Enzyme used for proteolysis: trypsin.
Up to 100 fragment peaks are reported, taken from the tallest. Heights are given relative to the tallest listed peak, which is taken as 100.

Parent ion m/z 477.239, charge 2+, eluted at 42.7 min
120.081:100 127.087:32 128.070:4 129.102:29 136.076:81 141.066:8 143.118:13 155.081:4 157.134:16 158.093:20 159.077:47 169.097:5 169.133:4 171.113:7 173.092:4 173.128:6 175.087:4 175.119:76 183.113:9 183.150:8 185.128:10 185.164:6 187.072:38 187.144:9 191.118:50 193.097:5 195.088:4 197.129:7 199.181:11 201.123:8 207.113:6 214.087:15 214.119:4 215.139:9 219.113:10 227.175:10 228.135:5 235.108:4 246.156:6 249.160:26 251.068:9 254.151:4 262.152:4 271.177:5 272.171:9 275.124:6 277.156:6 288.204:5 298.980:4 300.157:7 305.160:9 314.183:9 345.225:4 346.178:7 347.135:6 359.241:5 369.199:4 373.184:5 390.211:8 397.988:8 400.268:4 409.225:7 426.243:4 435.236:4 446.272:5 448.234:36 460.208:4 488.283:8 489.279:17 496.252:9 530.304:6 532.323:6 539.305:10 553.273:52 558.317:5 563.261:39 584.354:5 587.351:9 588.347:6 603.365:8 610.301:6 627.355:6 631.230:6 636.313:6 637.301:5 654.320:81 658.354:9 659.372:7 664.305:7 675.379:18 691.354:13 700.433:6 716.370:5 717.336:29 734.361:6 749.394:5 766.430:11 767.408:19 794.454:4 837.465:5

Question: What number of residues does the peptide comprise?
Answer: Residues: 9.

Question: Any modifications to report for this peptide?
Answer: None to report.

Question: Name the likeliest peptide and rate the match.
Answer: DALTGSSFR, 0.99

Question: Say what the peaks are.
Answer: 120.081 [F immonium]; 654.320 [y6]; 175.119 [y1]; 553.273 [y5]; 159.077 [a2]; 187.072 [b2]; 158.093 [y1-17]; 767.408 [y7]; 305.160 [y2-17]; 496.252 [y4]; 300.157 [b3]; 636.313 [y6-18]; 637.301 [y6-17]; 749.394 [y7-18]
Further peaks fit a co-eluting peptide: YLSVVTGGR (2+), giving 277.156 [b2]; 390.211 [y4]; 489.279 [y5]; 588.347 [y6]; 675.379 [y7]